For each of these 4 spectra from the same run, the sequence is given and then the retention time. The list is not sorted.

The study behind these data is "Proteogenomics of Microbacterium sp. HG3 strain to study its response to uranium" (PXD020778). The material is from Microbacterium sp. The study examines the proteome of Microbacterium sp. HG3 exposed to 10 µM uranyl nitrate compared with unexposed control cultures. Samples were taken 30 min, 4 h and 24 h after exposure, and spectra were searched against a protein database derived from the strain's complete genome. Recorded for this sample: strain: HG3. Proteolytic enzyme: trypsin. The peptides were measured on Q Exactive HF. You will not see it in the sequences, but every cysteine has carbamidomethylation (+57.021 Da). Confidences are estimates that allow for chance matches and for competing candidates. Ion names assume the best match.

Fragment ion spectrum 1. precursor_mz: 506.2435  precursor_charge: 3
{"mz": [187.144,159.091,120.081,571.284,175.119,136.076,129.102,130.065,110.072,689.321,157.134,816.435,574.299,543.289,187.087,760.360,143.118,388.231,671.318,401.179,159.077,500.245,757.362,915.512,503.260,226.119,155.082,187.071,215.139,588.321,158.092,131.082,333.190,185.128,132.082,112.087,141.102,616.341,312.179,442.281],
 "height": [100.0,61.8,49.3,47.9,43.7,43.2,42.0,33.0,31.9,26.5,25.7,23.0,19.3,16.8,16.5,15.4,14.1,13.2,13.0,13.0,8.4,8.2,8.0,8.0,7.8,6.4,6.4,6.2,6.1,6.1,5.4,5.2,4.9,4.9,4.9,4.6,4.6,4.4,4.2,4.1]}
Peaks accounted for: 175.119 -> y1 +R | 388.231 -> y3 +NV | 503.260 -> y4 +N[+0.9840] | 574.299 -> y5 +A | 689.321 -> y6 +D | 760.360 -> y7 +A | 401.179 -> b3 +RDE | 500.245 -> b4 +V | 571.284 -> b5 +A | 757.362 -> b6 +W | 158.092 -> y1-17 | 671.318 -> y6-18 | 543.289 -> a5 | 112.087 -> Imm-R-17 | 159.091 -> Imm-W
Ranked matches: {"RDEVAWADAN[+0.9840]NVR": "98%"}
RT (min): 31.2

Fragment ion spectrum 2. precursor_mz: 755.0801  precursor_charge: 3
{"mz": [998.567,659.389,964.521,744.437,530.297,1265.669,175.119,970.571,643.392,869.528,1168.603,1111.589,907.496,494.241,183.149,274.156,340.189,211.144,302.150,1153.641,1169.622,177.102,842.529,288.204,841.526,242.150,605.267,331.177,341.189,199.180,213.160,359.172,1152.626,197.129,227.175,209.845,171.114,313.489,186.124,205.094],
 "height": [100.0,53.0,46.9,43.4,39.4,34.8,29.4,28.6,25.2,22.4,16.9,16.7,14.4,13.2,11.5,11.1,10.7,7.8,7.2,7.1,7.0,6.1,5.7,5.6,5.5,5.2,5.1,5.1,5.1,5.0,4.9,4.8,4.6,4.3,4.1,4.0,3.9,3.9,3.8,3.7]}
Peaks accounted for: 175.119 -> y1 +R | 288.204 -> y2 +L | 530.297 -> y5 +GNA | 643.392 -> y6 +I | 744.437 -> y7 +T | 907.496 -> y8 +Y | 964.521 -> y9 +G | 1111.589 -> y10 +F | 1168.603 -> y11 +G | 1265.669 -> y12 +P | 659.389 -> b5 | 869.528 -> b7 +PL | 998.567 -> b8 +E | 1152.626 -> b10 +PG | 841.526 -> a7 | 970.571 -> a8 | 171.114 -> int(IG) | 183.149 -> int(PL-28) | 199.180 -> int(II-28) | 211.144 -> int(PL) | 227.175 -> int(II) | 302.150 -> int(PGF) | 340.189 -> int(IEP) | 359.172 -> int(PGFG) | 842.529 -> a7 isotope
Ranked matches: {"RFIIEPLEPGFGYTIGNALR": "99%"}
RT (min): 94.6

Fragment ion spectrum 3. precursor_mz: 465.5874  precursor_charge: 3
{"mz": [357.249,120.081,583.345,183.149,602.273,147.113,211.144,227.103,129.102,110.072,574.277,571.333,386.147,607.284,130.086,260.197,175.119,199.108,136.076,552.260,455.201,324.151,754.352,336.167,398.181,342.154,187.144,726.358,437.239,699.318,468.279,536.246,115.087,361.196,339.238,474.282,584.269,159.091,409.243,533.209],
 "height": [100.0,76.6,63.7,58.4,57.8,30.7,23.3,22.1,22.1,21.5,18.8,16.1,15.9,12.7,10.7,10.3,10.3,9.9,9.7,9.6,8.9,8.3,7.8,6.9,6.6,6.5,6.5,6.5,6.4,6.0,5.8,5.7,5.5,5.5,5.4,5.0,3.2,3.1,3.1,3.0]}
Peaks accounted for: 147.113 -> y1 +K | 260.197 -> y2 +L | 357.249 -> y3 +P | 583.345 -> y5 +PE | 398.181 -> b3 +PYH | 455.201 -> b4 +G | 602.273 -> b5 +F | 699.318 -> b6 +P | 129.102 -> y1-18 | 130.086 -> y1-17 | 339.238 -> y3-18 | 468.279 -> y4-18 | 574.277 -> a5 | 183.149 -> int(PI-28) | 199.108 -> int(PE-28) | 211.144 -> int(PI) | 227.103 -> int(PE) | 342.154 -> int(HGF) | 437.239 -> int(PIPE) | 110.072 -> Imm-H | 120.081 -> Imm-F | 136.076 -> Imm-Y
Ranked matches: {"PYHGFPIPEPLK": "99%"}
RT (min): 56.3

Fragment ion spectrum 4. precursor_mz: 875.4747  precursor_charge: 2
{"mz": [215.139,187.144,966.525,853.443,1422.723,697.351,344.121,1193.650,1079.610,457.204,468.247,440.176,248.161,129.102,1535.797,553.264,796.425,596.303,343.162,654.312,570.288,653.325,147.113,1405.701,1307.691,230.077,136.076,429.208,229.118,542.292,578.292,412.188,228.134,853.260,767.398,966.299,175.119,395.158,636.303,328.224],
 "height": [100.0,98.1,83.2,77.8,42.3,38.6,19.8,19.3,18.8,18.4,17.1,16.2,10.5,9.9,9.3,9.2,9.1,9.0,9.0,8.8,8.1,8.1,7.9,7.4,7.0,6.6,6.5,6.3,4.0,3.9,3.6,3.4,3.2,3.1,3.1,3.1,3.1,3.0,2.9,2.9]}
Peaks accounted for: 147.113 -> y1 +K | 248.161 -> y2 +T | 468.247 -> y4 +GY | 596.303 -> y5 +Q | 697.351 -> y6 +T | 796.425 -> y7 +V | 853.443 -> y8 +G | 966.525 -> y9 +I | 1079.610 -> y10 +I | 1193.650 -> y11 +N | 1307.691 -> y12 +N | 1422.723 -> y13 +N[+0.9840] | 1535.797 -> y14 +I | 215.139 -> b2 +TL | 328.224 -> b3 +I | 129.102 -> y1-18 | 578.292 -> y5-18 | 1405.701 -> y13-17 | 653.325 -> b6-18 | 654.312 -> b6-17 | 767.398 -> b7-17 | 187.144 -> a2 | 228.134 -> int(NI) | 229.118 -> int(IN[+0.9840]) | 230.077 -> int(N[+0.9840]N) | 343.162 -> int(IN[+0.9840]N) | 344.121 -> int(N[+0.9840]NN) | 457.204 -> int(IN[+0.9840]NN) | 136.076 -> Imm-Y
Ranked matches: {"TLIN[+0.9840]NNIIGVTQGYTK": "95%"}
RT (min): 73.2